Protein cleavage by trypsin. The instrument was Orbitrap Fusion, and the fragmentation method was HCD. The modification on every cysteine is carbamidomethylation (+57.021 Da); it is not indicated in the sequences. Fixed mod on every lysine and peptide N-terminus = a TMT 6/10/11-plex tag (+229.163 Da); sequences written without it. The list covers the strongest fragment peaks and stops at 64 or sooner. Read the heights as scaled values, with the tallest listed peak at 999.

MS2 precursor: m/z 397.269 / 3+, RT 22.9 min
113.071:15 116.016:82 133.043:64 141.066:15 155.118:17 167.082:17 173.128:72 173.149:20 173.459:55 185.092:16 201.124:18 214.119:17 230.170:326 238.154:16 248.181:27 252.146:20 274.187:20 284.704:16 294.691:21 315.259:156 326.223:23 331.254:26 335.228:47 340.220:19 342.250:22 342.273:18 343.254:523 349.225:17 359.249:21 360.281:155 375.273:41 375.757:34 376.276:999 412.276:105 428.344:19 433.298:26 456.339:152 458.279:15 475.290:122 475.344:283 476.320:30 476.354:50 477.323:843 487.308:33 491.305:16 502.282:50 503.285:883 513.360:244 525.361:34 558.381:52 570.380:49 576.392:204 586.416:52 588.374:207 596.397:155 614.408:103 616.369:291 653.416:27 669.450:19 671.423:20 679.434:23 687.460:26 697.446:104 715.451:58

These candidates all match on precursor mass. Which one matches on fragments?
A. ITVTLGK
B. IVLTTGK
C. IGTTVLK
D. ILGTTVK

D fits best. Matched b and y ions stand at 3 for A, 3 for B, 2 for C and 8 for D.

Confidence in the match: confident, 99%
Interpreted peaks: 173.128 internal TV-CO, 201.124 internal TV, 230.170 intact tag, 315.259 a1, 343.254 b1, 359.249 y1-NH3, 376.276 y1, 428.344 a2, 456.339 b2, 475.344 y2, 513.360 b3, 558.381 y3-H2O, 576.392 y3, 586.416 a4, 596.397 b4-H2O, 614.408 b4, 687.460 a5, 697.446 b5-H2O, 715.451 b5